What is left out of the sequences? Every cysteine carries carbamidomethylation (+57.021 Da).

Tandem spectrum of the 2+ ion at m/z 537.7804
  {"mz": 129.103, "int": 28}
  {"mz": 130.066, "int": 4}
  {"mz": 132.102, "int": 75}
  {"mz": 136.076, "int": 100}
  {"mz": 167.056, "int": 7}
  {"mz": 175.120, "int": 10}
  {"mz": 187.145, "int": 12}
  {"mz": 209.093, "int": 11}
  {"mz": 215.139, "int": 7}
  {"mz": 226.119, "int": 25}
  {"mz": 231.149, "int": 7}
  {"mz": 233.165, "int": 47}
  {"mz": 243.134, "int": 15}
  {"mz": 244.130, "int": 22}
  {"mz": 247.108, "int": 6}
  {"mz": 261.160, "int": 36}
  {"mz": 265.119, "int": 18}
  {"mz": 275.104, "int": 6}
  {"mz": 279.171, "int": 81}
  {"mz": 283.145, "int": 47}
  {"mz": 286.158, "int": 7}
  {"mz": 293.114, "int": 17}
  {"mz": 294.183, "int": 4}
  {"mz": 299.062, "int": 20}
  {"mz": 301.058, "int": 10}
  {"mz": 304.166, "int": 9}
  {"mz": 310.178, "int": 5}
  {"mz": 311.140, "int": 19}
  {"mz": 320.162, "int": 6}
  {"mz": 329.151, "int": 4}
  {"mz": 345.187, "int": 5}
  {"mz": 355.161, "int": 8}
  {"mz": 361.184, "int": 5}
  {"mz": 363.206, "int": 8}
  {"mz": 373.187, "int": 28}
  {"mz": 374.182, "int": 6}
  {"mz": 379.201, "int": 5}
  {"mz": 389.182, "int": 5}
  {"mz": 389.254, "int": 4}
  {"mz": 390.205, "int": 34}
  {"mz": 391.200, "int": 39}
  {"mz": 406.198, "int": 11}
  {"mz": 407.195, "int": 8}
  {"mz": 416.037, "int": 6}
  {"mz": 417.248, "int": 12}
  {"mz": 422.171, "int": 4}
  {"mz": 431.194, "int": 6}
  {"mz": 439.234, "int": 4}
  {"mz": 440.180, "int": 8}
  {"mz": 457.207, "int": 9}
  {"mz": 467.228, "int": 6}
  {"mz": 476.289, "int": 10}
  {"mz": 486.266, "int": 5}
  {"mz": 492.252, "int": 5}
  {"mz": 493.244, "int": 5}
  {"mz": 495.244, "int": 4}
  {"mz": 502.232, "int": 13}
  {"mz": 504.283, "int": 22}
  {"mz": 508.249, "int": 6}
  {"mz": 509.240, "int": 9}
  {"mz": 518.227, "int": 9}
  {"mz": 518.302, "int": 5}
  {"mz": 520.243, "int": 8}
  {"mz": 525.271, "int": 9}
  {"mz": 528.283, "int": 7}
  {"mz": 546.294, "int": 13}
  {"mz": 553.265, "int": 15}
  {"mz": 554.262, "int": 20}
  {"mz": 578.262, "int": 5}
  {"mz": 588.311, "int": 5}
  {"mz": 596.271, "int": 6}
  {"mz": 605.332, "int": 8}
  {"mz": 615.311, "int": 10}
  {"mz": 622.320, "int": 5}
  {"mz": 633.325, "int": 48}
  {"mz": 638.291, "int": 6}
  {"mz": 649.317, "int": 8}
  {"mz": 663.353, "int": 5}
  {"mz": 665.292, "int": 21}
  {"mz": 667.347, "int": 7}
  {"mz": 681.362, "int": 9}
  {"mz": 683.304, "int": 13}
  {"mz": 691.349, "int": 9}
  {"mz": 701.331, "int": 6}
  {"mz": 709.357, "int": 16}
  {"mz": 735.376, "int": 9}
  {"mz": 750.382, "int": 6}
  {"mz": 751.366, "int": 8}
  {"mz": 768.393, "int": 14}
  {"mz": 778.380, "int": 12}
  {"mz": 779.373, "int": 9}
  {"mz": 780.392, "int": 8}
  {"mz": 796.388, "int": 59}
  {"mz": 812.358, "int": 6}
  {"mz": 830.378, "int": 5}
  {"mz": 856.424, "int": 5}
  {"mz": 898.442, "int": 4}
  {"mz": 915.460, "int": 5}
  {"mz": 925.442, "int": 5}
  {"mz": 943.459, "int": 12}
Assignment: N[Deamidated]KFLEYFI
Match confidence: very strong, 99%
Runners-up: none close
Modifications: deamidation on N1
Molecular formula: C54H75N9O14
Theoretical neutral mass: 1073.5433 Da
Share of listed intensity explained: 59%
Bonds covered: 6 of 7
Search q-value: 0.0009
Protein: Lengsin (LGSN, Q5TDP6)
Location: 502-509
Precursor neutral mass: 1073.546 Da
Stretches of unproven order: N1-K2
Annotated peaks:
136.076 Imm-Y
279.171 y2
132.102 y1
796.388 b6
633.325 b5
283.145 internal-YF-CO
391.200 b3
261.160 y2-H2O
390.205 internal-FLE
373.187 b3-H2O
226.119 b2-H2O
244.130 b2
504.283 b4
311.140 internal-YF
265.119 internal-EY-CO
293.114 internal-EY
243.134 internal-LE
553.265 y4-H2O
768.393 a6
778.380 b6-H2O
943.459 b7
406.198 internal-LEY
615.311 b5-H2O
476.289 a4
440.180 internal-EYF
363.206 a3
605.332 a5
215.139 internal-LE-CO
275.104 internal-EY-H2O
915.460 a7
925.442 b7-H2O
518.302 internal-KFLE
422.171 internal-EYF-H2O
389.254 internal-KFL

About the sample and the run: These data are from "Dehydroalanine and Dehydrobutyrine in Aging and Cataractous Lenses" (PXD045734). The biological source of the sample is Homo sapiens. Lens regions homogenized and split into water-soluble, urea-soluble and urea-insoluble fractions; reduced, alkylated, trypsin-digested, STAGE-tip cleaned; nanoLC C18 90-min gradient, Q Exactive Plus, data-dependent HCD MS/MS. Conditions of this sample: material: lens fiber cells; extract: urea-insoluble fraction. Digestion was done with trypsin. Fragmentation = HCD.